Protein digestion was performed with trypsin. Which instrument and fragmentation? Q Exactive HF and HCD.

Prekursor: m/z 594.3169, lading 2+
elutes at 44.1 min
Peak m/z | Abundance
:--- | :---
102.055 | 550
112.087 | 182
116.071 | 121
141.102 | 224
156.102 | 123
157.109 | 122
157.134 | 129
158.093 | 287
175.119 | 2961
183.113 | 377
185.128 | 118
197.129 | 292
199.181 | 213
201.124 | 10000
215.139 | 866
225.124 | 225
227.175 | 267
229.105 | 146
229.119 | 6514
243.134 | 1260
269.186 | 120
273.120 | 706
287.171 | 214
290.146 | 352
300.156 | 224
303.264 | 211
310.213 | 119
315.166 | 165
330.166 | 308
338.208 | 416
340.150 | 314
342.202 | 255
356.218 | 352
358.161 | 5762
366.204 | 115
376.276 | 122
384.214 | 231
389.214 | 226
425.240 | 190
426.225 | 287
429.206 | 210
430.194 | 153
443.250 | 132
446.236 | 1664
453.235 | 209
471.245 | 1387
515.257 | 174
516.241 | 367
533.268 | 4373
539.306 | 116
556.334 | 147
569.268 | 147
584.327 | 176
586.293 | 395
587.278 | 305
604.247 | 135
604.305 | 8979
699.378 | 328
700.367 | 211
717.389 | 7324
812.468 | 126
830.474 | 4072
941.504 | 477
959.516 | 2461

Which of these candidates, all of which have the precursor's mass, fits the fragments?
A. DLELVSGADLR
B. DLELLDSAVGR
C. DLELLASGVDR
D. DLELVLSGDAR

The answer is C. Looking at matched b and y ions, we get 7 for A, 9 for B, 13 for C and 7 for D.

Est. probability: 99%
Ions assigned:
y1 175.12
y2 290.15
y3 389.21
y4 446.24
y5 533.27
y6 604.31
y7 717.39
y8 830.47
y9 959.52
b2 229.12
b3 358.16
b4 471.25
b5 584.33
y1-18 157.11
y1-17 158.09
y2-17 273.12
y4-17 429.21
y5-18 515.26
y5-17 516.24
y6-18 586.29
y6-17 587.28
y7-18 699.38
y7-17 700.37
y8-18 812.47
y9-18 941.50
b3-18 340.15
b4-18 453.24
a2 201.12
a3 330.17
a4 443.25
a5 556.33
int. LA-28 157.13
int. LA 185.13
int. LL-28 199.18
int. LE-28 215.14
int. LE-18 225.12
int. LL 227.18
int. LE 243.13
int. ASGV 315.17
int. LEL-18 338.21
int. LEL 356.22
immonium E 102.06
immonium R-17 112.09